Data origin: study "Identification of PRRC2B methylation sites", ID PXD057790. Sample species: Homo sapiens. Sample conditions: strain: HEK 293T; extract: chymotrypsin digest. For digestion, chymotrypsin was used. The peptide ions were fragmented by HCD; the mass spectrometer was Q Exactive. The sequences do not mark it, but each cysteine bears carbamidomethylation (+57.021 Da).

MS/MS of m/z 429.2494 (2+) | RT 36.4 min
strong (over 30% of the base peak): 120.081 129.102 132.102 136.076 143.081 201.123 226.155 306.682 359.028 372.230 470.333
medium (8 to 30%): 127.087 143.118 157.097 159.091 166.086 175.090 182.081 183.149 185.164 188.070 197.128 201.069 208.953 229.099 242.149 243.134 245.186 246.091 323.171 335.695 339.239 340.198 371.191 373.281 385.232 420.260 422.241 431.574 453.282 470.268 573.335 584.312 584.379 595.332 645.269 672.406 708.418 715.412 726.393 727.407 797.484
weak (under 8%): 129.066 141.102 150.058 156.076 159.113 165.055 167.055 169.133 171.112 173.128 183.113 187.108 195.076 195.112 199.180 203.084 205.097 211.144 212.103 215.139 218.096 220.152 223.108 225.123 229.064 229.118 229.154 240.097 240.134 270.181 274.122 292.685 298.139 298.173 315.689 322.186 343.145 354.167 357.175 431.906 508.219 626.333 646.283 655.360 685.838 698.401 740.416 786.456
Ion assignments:
y4	470.333
y1	132.102
b2	143.081
y5	584.379
y6	715.412
y3	373.281
y2	245.186
b7	726.393
b3	274.122
y7	786.456
a7	698.401
Proposed sequence: AAMNPKLL
P(correct): 99%
Modified residues: none | Calculated monoisotopic mass: 856.4841 Da | Precursor mass error: +0.2 ppm | Share of listed intensity explained: 19% | Bonds covered: 7 of 7 | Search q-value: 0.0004 | Order not shown by the fragments: none